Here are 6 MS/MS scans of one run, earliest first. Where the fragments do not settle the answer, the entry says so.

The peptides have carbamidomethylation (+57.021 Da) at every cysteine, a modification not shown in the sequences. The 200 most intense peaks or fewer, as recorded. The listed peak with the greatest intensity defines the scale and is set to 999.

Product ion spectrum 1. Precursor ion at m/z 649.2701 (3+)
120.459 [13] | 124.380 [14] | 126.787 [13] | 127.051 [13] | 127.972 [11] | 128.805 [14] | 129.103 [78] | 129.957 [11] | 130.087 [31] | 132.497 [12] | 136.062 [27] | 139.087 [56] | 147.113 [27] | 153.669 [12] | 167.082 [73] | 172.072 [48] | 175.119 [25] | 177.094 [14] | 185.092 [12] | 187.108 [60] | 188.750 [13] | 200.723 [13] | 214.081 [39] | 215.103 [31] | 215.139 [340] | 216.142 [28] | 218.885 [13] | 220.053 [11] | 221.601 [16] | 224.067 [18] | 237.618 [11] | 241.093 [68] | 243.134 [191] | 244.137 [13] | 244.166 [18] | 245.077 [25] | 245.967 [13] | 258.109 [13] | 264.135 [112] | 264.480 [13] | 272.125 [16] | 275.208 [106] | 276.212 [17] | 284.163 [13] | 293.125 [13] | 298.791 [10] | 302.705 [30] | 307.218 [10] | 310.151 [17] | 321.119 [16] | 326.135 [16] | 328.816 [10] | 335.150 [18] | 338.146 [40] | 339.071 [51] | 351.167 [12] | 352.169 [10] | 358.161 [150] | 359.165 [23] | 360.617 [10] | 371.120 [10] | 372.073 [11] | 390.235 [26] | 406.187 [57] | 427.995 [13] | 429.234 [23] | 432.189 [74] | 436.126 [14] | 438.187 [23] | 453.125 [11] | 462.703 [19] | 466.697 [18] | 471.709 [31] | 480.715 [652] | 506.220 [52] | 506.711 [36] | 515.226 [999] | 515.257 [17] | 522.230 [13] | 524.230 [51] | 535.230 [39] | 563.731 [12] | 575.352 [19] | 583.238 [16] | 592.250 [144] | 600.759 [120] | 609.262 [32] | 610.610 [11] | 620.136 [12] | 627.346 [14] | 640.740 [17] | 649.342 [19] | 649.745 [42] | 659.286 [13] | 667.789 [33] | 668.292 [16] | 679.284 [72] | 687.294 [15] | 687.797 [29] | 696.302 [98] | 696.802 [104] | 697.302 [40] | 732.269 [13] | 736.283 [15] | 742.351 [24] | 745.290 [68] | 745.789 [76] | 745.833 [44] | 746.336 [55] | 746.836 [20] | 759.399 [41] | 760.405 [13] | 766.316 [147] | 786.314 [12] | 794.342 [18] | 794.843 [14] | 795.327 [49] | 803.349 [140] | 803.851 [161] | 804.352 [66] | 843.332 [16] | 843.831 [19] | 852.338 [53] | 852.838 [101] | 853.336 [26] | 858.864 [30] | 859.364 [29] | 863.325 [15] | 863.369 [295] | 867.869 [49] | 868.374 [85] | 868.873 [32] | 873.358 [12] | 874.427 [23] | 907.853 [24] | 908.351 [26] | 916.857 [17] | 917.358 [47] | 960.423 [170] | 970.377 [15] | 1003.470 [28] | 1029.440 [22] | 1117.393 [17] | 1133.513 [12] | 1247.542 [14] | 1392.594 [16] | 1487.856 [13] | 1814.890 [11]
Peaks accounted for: [(147.113, "y1+"), (275.208, "y2+"), (390.235, "y3+"), (575.352, "y5+"), (742.351, "y6+"), (745.290, "y13++"), (852.338, "y15++"), (916.857, "y16++"), (243.134, "b2+"), (358.161, "b3+"), (129.103, "y1-H2O+"), (130.087, "y1-NH3+"), (187.108, "y3-NH3++"), (759.399, "y7-H3PO4+"), (874.427, "y8-H3PO4+"), (1003.470, "y9-H3PO4+"), (1247.542, "y11-H3PO4+"), (667.789, "y12-H3PO4++"), (696.302, "y13-H3PO4++"), (736.283, "y13-H2O++"), (745.833, "y14-H3PO4++"), (786.314, "y14-NH3++"), (803.349, "y15-H3PO4++"), (843.332, "y15-H2O++"), (843.831, "y15-NH3++"), (867.869, "y16-H3PO4++"), (907.853, "y16-H2O++"), (215.139, "a2+"), (272.125, "int(DVG)"), (216.142, "a2+ 13C"), (244.137, "b2+ 13C"), (276.212, "y2+ 13C"), (359.165, "b3+ 13C"), (668.292, "y12-H3PO4++ 13C"), (696.802, "y13-H3PO4++ 13C"), (697.302, "y13-H3PO4++ 13C2"), (745.789, "y13++ 13C"), (746.336, "y14-H3PO4++ 13C"), (746.836, "y14-H3PO4++ 13C2"), (760.405, "y7-H3PO4+ 13C"), (803.851, "y15-H3PO4++ 13C"), (804.352, "y15-H3PO4++ 13C2"), (852.838, "y15++ 13C"), (853.336, "y15++ 13C2"), (868.374, "y16-H3PO4++ 13C"), (868.873, "y16-H3PO4++ 13C2"), (908.351, "y16-H2O++ 13C")]
Suggested sequence: IEDVGSDEEDDS[Phospho]GKDKK
Chance of being right: 99%
Formula: C74H121N20O39P
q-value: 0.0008
Precursor neutral mass: 1944.788 Da
Order taken from the database: G5-D11, G13-K14

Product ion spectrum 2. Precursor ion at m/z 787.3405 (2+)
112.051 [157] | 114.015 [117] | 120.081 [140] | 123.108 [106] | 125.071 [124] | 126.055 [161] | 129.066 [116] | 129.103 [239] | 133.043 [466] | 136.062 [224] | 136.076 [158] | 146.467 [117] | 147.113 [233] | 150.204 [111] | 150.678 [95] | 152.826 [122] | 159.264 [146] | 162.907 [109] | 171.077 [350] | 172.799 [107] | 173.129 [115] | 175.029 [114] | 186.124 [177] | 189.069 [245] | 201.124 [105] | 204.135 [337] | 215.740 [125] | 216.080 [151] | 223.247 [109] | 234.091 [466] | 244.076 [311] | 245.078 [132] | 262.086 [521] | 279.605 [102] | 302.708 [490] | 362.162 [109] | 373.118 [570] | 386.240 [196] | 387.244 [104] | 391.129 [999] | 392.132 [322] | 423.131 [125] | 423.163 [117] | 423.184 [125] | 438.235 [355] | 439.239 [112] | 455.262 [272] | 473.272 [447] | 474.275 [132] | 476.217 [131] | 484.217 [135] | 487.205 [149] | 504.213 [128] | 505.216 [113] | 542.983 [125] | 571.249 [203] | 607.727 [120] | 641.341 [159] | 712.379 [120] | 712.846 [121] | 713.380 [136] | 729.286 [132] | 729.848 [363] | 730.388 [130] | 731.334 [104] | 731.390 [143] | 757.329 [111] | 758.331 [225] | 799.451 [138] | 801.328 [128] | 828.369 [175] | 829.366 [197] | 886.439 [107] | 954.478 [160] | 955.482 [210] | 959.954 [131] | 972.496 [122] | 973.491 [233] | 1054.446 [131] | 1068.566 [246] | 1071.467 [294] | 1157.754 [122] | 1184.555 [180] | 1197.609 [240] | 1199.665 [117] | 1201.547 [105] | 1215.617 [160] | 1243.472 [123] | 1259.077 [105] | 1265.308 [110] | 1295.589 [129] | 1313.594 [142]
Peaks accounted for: [(147.113, "y1+"), (204.135, "y2+"), (484.217, "y4+"), (571.249, "y5+"), (757.329, "y6+"), (828.369, "y7+"), (262.086, "b2+"), (391.129, "b3+"), (504.213, "b4+"), (129.103, "y1-H2O+"), (186.124, "y2-H2O+"), (386.240, "y4-H3PO4+"), (473.272, "y5-H3PO4+"), (730.388, "y7-H3PO4+"), (972.496, "y9-H3PO4+"), (244.076, "b2-H2O+"), (373.118, "b3-H2O+"), (729.286, "b6-NH3+"), (133.043, "a1+"), (234.091, "a2+"), (476.217, "a4+"), (387.244, "y4-H3PO4+ 13C"), (392.132, "b3+ 13C"), (474.275, "y5-H3PO4+ 13C")]
Suggested sequence: CTELNQAWSS[Phospho]LGK
Chance of being right: 98%
Formula: C63H101N18O25PS
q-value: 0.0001
Precursor neutral mass: 1572.666 Da
Order taken from the database: C1-T2, N5-Q6, S10-L11

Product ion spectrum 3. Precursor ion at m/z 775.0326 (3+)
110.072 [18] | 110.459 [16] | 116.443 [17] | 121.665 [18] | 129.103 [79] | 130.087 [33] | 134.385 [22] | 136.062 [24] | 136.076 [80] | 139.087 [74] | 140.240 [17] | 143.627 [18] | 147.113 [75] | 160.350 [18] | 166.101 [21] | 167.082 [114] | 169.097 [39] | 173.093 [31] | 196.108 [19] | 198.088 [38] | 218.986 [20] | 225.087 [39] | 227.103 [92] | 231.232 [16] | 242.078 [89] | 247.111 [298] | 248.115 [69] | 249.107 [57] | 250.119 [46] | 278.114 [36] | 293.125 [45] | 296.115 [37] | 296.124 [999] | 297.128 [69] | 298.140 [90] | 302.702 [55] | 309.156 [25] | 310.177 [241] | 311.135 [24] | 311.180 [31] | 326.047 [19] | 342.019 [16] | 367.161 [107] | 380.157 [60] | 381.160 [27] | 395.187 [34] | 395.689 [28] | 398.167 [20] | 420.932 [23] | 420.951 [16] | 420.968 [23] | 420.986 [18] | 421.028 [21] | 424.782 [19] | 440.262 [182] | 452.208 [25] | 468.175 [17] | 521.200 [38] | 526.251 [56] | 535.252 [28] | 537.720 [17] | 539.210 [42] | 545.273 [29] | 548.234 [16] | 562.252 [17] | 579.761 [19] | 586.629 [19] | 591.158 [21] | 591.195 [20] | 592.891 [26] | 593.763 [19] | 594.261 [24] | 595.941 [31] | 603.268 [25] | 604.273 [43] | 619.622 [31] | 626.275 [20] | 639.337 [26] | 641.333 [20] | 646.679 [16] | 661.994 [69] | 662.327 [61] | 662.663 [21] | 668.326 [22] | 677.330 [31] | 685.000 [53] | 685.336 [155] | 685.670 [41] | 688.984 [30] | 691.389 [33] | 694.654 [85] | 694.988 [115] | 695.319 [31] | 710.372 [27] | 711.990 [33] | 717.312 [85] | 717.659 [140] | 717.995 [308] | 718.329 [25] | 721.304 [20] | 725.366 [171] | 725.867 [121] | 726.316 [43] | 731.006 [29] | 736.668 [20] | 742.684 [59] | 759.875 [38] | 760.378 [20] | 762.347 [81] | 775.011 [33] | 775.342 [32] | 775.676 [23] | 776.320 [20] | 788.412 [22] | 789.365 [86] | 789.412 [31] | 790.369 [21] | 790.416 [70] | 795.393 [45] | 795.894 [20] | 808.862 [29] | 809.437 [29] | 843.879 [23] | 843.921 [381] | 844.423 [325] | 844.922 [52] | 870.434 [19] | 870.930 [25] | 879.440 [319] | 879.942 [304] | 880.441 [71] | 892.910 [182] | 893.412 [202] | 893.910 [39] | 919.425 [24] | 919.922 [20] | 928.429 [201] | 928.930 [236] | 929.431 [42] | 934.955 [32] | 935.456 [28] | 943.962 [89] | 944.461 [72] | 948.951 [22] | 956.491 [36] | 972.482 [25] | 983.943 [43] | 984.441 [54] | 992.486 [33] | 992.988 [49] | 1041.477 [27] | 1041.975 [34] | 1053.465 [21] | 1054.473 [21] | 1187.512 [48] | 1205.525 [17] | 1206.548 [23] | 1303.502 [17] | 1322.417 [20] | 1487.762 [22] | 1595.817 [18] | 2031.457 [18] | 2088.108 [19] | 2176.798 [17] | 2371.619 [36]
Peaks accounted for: [(440.262, "y4+"), (789.365, "y7+"), (395.187, "y7++"), (452.208, "y8++"), (1054.473, "y19++"), (762.347, "b7+"), (972.482, "b9+"), (1206.548, "b11+"), (603.268, "y5-H2O+"), (691.389, "y7-H3PO4+"), (395.689, "y7++ 13C"), (790.369, "y7+ 13C")]
Suggested sequence: KSDCTGLPLSM[Oxidation]LTNPAT[Phospho]PPAR
Chance of being right: 90%
Formula: C94H160N27O35PS2
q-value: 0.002
Precursor neutral mass: 2322.076 Da
Order taken from the database: K1-S2, D3-L7, P8-L9, S10-M11, L12-T13, P15-T17, P18-R21

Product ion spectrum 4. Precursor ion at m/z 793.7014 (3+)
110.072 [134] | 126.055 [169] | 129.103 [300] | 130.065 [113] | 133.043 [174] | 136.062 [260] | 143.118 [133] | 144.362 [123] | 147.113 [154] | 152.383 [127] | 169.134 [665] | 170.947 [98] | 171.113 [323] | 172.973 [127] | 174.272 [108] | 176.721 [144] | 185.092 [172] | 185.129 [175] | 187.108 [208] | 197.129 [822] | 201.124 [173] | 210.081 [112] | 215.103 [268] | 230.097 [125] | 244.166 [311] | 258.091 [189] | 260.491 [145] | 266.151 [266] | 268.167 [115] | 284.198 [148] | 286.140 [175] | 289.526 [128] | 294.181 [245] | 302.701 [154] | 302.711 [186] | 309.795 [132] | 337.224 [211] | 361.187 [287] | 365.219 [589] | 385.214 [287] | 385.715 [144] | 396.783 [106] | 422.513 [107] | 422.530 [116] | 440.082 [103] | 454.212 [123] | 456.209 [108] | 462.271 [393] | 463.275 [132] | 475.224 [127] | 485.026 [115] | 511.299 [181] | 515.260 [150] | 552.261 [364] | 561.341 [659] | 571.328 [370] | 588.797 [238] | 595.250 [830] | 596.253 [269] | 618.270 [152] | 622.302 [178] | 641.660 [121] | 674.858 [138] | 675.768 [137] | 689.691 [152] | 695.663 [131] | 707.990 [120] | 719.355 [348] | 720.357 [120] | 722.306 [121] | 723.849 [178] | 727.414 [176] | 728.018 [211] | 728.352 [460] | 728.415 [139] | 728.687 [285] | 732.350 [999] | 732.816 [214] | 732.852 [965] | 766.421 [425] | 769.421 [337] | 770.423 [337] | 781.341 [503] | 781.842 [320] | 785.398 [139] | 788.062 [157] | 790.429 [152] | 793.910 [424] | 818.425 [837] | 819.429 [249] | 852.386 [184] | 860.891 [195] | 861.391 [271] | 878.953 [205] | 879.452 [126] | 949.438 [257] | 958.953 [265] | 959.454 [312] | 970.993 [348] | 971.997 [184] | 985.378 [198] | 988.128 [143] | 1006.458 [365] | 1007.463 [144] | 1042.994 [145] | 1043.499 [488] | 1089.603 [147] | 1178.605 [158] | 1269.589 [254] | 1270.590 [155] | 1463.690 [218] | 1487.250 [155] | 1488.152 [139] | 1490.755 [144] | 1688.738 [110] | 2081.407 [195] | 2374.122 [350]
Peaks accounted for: [(147.113, "y1+"), (244.166, "y2+"), (595.250, "y5+"), (852.386, "y8+"), (949.438, "y9+"), (475.224, "y9++"), (1006.458, "y10+"), (552.261, "y11++"), (732.816, "y14++"), (781.341, "y15++"), (197.129, "b2+"), (294.181, "b3+"), (365.219, "b4+"), (462.271, "b5+"), (561.341, "b6+"), (818.425, "b8+"), (129.103, "y1-H2O+"), (1269.589, "y13-H3PO4+"), (675.768, "y13-NH3++"), (1463.690, "y15-H3PO4+"), (732.350, "y15-H3PO4++"), (860.891, "y17-H3PO4++"), (958.953, "y19-H3PO4++"), (1042.994, "y21-H3PO4++"), (1178.605, "b12-H3PO4+"), (169.134, "a2+"), (337.224, "a4+"), (790.429, "a8+"), (143.118, "int(AV-CO)"), (171.113, "int(AV)"), (185.092, "int(PS)"), (230.097, "int(PC-CO)"), (258.091, "int(PC)"), (266.151, "int(PPA)"), (268.167, "int(APV)"), (454.212, "int(PVPC)"), (622.302, "int(PAPVPC)"), (133.043, "immonium C(cam)"), (463.275, "b5+ 13C"), (596.253, "y5+ 13C"), (732.852, "y15-H3PO4++ 13C"), (781.842, "y15++ 13C"), (819.429, "b8+ 13C"), (861.391, "y17-H3PO4++ 13C"), (959.454, "y19-H3PO4++ 13C"), (1007.463, "y10+ 13C"), (1270.590, "y13-H3PO4+ 13C")]
Suggested sequence: VPPAPVPCPPPS[Phospho]PGPSAVPSS[Phospho]PK
Chance of being right: 75%
Not ruled out: VPPAPVPCPPPS[Phospho]PGPSAVPS[Phospho]SPK (25%)
Precursor neutral mass: 2378.082 Da

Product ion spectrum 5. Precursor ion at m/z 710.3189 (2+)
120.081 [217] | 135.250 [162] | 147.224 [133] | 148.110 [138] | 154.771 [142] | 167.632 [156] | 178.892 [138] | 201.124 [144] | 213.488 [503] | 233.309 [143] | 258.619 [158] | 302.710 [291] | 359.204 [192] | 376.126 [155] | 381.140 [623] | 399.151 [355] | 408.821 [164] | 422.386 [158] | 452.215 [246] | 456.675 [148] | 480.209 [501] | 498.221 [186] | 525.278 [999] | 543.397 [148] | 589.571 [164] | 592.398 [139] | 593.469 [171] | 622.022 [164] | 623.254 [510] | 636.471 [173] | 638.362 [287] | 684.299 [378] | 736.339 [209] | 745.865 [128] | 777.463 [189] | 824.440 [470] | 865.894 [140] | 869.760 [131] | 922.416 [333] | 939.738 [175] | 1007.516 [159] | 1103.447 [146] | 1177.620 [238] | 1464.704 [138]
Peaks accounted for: [(359.204, "y3+"), (623.254, "y5+"), (736.339, "y6+"), (922.416, "y7+"), (399.151, "b4+"), (498.221, "b5+"), (684.299, "b6+"), (525.278, "y5-H3PO4+"), (638.362, "y6-H3PO4+"), (824.440, "y7-H3PO4+"), (381.140, "b4-H2O+"), (480.209, "b5-H2O+"), (201.124, "int(TV)")]
Suggested sequence: [Gln->pyro-Glu]-QDATVWIPS[Phospho]PSR
Chance of being right: 90%
Formula: C60H91N16O22P
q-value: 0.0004
Precursor neutral mass: 1418.623 Da
Order taken from the database: Q1-T4, P8-S9, P10-R12

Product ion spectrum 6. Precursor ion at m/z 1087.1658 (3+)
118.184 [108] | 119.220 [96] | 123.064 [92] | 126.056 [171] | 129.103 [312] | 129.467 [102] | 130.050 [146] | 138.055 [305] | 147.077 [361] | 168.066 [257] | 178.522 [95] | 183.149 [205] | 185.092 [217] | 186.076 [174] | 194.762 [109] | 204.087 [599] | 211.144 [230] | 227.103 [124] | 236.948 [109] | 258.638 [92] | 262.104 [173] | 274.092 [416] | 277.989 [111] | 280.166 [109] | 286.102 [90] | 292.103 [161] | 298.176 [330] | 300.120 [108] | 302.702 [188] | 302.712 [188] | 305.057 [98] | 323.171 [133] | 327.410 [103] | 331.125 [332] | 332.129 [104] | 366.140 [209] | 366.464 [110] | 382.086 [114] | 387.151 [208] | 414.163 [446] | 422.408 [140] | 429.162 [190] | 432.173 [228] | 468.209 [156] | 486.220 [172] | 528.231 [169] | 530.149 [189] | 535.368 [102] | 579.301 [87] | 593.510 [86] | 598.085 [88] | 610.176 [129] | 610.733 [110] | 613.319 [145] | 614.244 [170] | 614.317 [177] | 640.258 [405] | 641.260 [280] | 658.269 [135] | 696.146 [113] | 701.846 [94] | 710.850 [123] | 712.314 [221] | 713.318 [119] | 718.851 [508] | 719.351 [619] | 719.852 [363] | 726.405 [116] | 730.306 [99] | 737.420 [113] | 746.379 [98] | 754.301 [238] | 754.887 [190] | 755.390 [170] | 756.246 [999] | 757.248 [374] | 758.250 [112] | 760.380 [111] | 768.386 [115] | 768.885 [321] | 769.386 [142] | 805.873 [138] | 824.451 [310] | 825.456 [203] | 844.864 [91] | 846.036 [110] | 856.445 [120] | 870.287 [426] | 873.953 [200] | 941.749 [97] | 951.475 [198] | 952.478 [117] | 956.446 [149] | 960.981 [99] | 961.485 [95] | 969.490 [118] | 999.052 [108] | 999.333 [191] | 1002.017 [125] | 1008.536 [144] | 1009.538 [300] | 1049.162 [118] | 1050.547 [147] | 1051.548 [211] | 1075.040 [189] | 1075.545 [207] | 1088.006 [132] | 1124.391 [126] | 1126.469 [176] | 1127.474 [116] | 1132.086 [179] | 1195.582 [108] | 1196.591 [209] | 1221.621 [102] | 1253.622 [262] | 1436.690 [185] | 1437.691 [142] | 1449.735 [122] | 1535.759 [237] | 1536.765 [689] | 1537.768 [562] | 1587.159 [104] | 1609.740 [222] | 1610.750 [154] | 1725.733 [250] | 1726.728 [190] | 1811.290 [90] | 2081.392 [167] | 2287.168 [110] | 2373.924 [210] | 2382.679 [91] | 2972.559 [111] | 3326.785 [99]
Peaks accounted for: [(147.077, "y1+"), (262.104, "y2+"), (530.149, "y4+"), (756.246, "y6+"), (870.287, "y7+"), (999.333, "y8+"), (185.092, "b2+"), (387.151, "b4+"), (486.220, "b5+"), (614.317, "b6+"), (824.451, "b8+"), (1008.536, "b10+"), (1436.690, "b14+"), (718.851, "b14++"), (1535.759, "b15+"), (768.386, "b15++"), (130.050, "y1-NH3+"), (331.125, "y3-H3PO4+"), (432.173, "y4-H3PO4+"), (658.269, "y6-H3PO4+"), (468.209, "b5-H2O+"), (951.475, "b19-H2O++"), (280.166, "int(LPS-H2O)"), (298.176, "int(LPS)"), (300.120, "int(PSD)"), (429.162, "int(PDTD)"), (528.231, "int(PDTDV)"), (610.176, "int(PETS[Phospho]D)"), (613.319, "int(PLSSVE)"), (332.129, "y3-H3PO4+ 13C"), (719.351, "b14++ 13C"), (719.852, "b14++ 13C2"), (757.248, "y6+ 13C"), (758.250, "y6+ 13C2"), (825.456, "b8+ 13C"), (1437.691, "b14+ 13C")]
Suggested sequence: SPSDVKPLPSPDTDVPLSSVEIENPETS[Phospho]DQ
Chance of being right: 85%
Not ruled out: SPSDVKPLPSPDTDVPLSSVEIENPET[Phospho]SDQ (10%)
Formula: C135H216N33O58P
Precursor neutral mass: 3258.476 Da
Order taken from the database: S1-P2, S3-D4, P7-L8, P9-S10, P11-D14, P16-I22, P25-E26, T27-S28

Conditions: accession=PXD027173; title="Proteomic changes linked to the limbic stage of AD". Biological source: Homo sapiens. Postmortem brain regions affected in the limbic stage of Alzheimer's disease (Braak III-IV) were compared with control brains by global proteomics, acetylation stoichiometry and phosphoproteomics. The regions are total hippocampus, CA1, entorhinal cortex and perirhinal cortex. Only 7 runs are deposited here, all from Alzheimer's disease tissue, mostly phosphoproteome runs. Digested with trypsin. Instrument: Q Exactive HF; fragmentation: HCD.